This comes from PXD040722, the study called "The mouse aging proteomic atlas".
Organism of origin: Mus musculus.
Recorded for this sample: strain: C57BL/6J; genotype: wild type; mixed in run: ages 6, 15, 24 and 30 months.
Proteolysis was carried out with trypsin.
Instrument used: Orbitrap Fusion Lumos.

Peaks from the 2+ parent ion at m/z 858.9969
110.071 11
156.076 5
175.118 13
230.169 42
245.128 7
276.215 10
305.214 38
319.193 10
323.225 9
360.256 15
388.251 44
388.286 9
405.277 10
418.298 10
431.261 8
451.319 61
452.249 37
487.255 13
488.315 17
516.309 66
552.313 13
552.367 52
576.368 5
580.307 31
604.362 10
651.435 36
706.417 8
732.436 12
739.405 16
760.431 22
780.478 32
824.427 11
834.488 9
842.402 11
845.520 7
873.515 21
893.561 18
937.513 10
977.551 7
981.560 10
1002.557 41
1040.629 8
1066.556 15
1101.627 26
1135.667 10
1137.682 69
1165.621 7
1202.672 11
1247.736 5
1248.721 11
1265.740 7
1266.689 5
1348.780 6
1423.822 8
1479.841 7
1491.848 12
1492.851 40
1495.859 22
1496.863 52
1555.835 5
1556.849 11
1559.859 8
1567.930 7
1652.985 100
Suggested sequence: [+304.2071]-M[+15.9949]QPFLEVTK[+304.2071] 99%
Mods: a TMTpro tag on the N-terminus, oxidation on M1 and a TMTpro tag on K9; Molecular formula: C66[13C]14H131N13[15N]4O21S; Calculated monoisotopic mass: 1715.9777 Da; Bond coverage: 8 of 8; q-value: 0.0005; Source protein: Carbonyl reductase [NADPH] 2 (Cbr2, P08074); Position in protein: 89-97; Organism: Mus musculus; Measured neutral mass: 1715.979 Da
Explained peaks:
451.319 y1 +K[+304.2071]
552.367 y2 +T
651.435 y3 +V
780.478 y4 +E
893.561 y5 +L
1040.629 y6 +F
1137.682 y7 +P
1265.740 y8 +Q
452.249 b1 +[+304.2071]-M[+15.9949]
580.307 b2 +Q
824.427 b4 +PF
937.513 b5 +L
1066.556 b6 +E
1165.621 b7 +V
1247.736 y8-H2O
1248.721 y8-NH3
516.309 b2-CH4SO
760.431 b4-CH4SO
873.515 b5-CH4SO
1002.557 b6-CH4SO
1101.627 b7-CH4SO
1202.672 b8-CH4SO
552.313 a2
487.255 int(PFLE)
305.214 tag ion